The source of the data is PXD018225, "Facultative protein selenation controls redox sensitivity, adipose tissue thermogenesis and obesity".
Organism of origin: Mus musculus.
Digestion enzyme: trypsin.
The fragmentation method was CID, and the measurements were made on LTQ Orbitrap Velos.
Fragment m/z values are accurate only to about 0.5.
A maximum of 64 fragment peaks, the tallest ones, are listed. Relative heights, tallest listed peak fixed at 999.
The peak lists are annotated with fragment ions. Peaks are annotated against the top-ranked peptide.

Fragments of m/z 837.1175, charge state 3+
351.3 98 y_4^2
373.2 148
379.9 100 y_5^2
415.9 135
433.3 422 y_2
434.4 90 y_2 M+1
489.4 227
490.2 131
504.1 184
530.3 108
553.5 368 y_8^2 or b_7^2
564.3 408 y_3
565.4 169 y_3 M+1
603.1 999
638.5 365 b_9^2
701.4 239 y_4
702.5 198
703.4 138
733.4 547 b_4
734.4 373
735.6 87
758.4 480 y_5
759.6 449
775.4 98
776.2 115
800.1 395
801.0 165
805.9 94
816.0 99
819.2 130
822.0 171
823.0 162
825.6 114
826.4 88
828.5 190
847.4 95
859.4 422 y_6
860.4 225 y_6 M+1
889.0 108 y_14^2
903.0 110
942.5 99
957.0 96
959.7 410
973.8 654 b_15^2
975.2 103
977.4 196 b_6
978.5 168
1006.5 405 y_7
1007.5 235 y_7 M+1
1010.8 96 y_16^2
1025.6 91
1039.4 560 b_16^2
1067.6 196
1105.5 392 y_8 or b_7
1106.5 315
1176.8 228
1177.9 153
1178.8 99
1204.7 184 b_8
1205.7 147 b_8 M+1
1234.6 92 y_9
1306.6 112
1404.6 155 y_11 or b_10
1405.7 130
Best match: [TMT6plex]-FLS[Formyl]QPFQVAEVFTGHMGK[TMT6plex] [very likely, 85%] or something unlisted [long shot, 15%]
Molecular formula: C111[13C]8H179N25[15N]2O30S
Calculated mass: 2508.3241 Da
Share of listed intensity explained: 49%
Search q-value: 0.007
Protein match: ATP synthase F(1) complex catalytic subunit beta, mitochondrial (Atp5f1b, P56480)
Position in protein: 463-480
Species: Mus musculus
Precursor neutral mass: 2508.331 Da
Order taken from the database: F1-L2, S3-Q4, P5-F6, Q7-V8, E10-V11, G17-K18